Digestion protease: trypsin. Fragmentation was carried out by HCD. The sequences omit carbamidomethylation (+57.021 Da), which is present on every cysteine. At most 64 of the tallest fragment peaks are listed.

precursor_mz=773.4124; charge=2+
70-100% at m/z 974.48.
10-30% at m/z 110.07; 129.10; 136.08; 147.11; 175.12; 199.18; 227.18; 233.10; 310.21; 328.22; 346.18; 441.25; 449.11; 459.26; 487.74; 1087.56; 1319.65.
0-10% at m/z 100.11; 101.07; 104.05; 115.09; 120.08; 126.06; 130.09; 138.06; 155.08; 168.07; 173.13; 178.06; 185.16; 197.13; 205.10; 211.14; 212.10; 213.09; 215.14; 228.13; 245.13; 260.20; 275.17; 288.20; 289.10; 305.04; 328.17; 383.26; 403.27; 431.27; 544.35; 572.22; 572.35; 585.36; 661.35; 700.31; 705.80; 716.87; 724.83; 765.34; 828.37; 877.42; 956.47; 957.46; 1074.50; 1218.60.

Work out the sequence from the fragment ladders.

The precursor m/z of 773.4124 at charge 2+ translates to a neutral mass of 1544.810 Da.

y ions: C-terminus first, starting mass water plus a proton (19.018):
y1 147.11: +128.09 = K
y2 275.17: +128.06 = Q
y3 403.27: +128.10 = K
y5 661.35: +258.08 = perhaps E + E
y7 877.42: +216.07 = a gap that fits D + T, or E + S (order open)
y8 974.48: +97.06 = P
y9 1087.56: +113.08 = L/I
y10 1218.60: +131.04 = M
y11 1319.65: +101.05 = T
What remains between the final y ion and the whole peptide (MH+)? 226.17 = perhaps L/I + L/I

We read the b series from the N-terminus, starting from a proton (1.007):
b2 227.18: +226.17 = perhaps L/I + L/I
b3 328.22: +101.04 = T
b4 459.26: +131.04 = M
b5 572.35: +113.09 = L/I

Putting the steps together: [226.17 Da]TMLP[216.07 Da][258.08 Da]KQK. This is not a full sequence. I and L are not distinguished.

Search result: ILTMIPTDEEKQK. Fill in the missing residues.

226.17 Da is IL, whose residues add up to 226.168.
216.07 Da is TD, whose residues add up to 216.075.
258.08 Da is EE, whose residues add up to 258.085.
The peptide's calculated mass is 1544.812 Da.

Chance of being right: 0.99
Fragment annotation:
y1	147.11
y2	275.17
y3	403.27
y5	661.35
y7	877.42
y8	974.48
y8++	487.74
y9	1087.56
y10	1218.60
y11	1319.65
y12++	716.87
b2	227.18
b3	328.22
b4	459.26
b5	572.35
y1-H2O	129.10
y1-NH3	130.09
y8-H2O	956.47
y8-NH3	957.46
b3-H2O	310.21
b4-H2O	441.25
a2	199.18
a4	431.27
a5	544.35
internal LT-H2O	197.13
internal TM-CO	205.10
internal IP	211.14
internal LT	215.14
internal TM	233.10
internal MI	245.13
internal LTM-H2O	328.17
internal LTM	346.18
internal PTDEE	572.22
internal PTDEEK	700.31
immonium Q	101.07
immonium M	104.05